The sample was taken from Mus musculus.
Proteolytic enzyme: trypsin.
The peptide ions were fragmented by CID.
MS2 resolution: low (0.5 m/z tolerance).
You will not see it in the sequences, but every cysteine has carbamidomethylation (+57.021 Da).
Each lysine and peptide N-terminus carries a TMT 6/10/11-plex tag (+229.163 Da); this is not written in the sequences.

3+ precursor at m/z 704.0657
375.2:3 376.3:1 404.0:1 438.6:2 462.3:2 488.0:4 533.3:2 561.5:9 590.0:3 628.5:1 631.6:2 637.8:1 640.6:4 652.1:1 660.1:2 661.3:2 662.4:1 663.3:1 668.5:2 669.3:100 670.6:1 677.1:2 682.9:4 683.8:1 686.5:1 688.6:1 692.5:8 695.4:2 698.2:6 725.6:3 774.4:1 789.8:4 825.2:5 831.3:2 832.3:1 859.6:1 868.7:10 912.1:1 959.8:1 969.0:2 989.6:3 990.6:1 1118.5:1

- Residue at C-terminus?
  The residue is arginine (R).

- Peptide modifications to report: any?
  No, nothing to report.

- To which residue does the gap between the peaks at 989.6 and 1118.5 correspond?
  With a residue mass of 129.0, glutamate (E) matches the gap of 128.9.

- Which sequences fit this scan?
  {"AGHVVLSVEGTGLQASSLR": "99%"}

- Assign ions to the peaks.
  y3 (375.2), b9++ (561.5), b10++ (590.0), b11++ (640.6), b12-H2O++ (660.1), b12++ (669.3), prec-H2O+++ (698.2), b13++ (725.6), b15++ (825.2), y8 (831.3), y8 M+1 (832.3), b16++ (868.7), y10 (989.6), y10 M+1 (990.6), y11 (1118.5)

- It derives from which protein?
  Cadherin EGF LAG seven-pass G-type receptor 2 (Celsr2, Q9R0M0), residues 1670 to 1688.

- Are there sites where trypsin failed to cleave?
  None present.

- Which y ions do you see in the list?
  y3, y8, y10 and y11.

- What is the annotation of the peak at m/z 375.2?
  You are looking at y3 at m/z 375.2, which corresponds to the last 3 residues (SLR), charge 1+.